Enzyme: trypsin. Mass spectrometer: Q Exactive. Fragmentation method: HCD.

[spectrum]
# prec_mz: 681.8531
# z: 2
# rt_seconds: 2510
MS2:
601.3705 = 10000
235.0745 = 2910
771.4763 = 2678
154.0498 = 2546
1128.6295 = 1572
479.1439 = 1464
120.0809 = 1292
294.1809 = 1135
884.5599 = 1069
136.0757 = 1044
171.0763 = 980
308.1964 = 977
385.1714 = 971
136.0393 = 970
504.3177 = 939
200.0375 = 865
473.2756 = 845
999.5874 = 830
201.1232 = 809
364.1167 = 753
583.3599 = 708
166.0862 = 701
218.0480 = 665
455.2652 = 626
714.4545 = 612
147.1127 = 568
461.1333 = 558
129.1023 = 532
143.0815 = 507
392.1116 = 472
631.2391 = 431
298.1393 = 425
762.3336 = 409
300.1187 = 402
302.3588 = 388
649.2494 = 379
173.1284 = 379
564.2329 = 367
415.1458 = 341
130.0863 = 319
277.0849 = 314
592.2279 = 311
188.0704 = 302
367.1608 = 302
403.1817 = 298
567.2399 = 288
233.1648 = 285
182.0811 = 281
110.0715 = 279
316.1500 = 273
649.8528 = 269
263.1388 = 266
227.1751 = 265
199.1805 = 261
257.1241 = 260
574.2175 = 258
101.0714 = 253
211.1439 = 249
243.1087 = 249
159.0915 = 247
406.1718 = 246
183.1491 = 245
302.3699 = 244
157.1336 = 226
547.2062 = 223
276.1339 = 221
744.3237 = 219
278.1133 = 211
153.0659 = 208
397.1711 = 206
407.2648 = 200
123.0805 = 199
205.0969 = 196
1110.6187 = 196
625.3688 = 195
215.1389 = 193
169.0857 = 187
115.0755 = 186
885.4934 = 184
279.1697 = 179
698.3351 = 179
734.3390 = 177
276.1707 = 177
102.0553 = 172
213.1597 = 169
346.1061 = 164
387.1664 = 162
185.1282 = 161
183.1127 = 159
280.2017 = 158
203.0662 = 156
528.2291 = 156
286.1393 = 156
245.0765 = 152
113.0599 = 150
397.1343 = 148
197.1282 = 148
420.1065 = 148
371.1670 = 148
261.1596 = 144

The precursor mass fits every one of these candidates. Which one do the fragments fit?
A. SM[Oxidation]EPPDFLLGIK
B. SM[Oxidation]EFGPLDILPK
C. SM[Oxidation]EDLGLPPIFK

SM[Oxidation]EDLGLPPIFK, listed as C. For the b and y ions, the match counts are 5 for A, 5 for B and 16 for C.

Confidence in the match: firm
Fragment ions: 147.1127 = y1, 294.1809 = y2, 407.2648 = y3, 504.3177 = y4, 601.3705 = y5, 714.4545 = y6, 771.4763 = y7, 884.5599 = y8, 999.5874 = y9, 1128.6295 = y10, 235.0745 = b2, 364.1167 = b3, 479.1439 = b4, 592.2279 = b5, 649.2494 = b6, 762.3336 = b7, 129.1023 = y1-H2O, 130.0863 = y1-NH3, 276.1707 = y2-H2O, 1110.6187 = y10-H2O, 171.0763 = b2-CH4SO, 300.1187 = b3-CH4SO, 346.1061 = b3-H2O, 415.1458 = b4-CH4SO, 461.1333 = b4-H2O, 528.2291 = b5-CH4SO, 574.2175 = b5-H2O, 631.2391 = b6-H2O, 698.3351 = b7-CH4SO, 744.3237 = b7-H2O, 564.2329 = a5, 734.3390 = a7, 649.8528 = precursor-CH4SO^2, 183.1491 = internal-LP-CO, 211.1439 = internal-LP, 233.1648 = internal-IF-CO, 245.0765 = internal-ED, 261.1596 = internal-IF, 277.0849 = internal-M[Oxidation]E, 286.1393 = internal-DLG, 308.1964 = internal-LPP, 392.1116 = internal-M[Oxidation]ED, 455.2652 = internal-PPIF, 102.0553 = E immonium, 120.0809 = F immonium